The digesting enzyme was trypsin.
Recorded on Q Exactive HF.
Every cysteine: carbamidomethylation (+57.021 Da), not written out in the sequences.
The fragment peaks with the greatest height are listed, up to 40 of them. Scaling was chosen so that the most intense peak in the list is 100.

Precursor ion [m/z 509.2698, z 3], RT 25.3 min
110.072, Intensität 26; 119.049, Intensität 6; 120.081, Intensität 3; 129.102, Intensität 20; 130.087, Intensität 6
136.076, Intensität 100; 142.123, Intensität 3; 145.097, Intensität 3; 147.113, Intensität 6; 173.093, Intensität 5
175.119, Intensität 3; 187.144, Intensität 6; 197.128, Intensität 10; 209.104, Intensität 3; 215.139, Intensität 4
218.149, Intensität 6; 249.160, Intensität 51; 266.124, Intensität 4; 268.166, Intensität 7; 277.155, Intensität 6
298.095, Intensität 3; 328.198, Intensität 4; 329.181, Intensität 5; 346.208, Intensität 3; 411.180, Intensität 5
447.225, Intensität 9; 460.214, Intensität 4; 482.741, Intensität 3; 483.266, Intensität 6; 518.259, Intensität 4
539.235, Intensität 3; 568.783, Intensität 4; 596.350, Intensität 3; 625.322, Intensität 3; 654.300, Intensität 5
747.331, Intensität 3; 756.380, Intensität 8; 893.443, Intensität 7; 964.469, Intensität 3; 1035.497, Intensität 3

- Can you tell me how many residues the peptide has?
  Length: 13 residues.

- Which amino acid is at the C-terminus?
  That is lysine (K).

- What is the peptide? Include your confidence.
  YILTAAHCLHQAK
Probability: 0.99

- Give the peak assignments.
  110.072 [Imm-H] | 129.102 [y1-H2O] | 130.087 [y1-NH3] | 136.076 [Imm-Y] | 145.097 [internal-TA-CO] | 147.113 [y1] | 173.093 [internal-TA] | 187.144 [internal-LT-CO] | 197.128 [internal-LT-H2O] | 209.104 [internal-AH] | 215.139 [internal-LT] | 218.149 [y2] | 249.160 [a2] | 266.124 [internal-HQ] | 277.155 [b2] | 298.095 [internal-HC] | 328.198 [y3-H2O] | 329.181 [y3-NH3] | 346.208 [y3] | 411.180 [internal-HCL] | 447.225 [y7^2] | 482.741 [y8^2] | 483.266 [y4] | 518.259 [y9^2] | 539.235 [internal-CLHQ] | 568.783 [y10^2] | 596.350 [y5] | 625.322 [y11^2] | 756.380 [y6] | 893.443 [y7] | 964.469 [y8]

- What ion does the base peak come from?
  The peak at m/z 136.076 is the ion Imm-Y, which here means the immonium ion of tyrosine.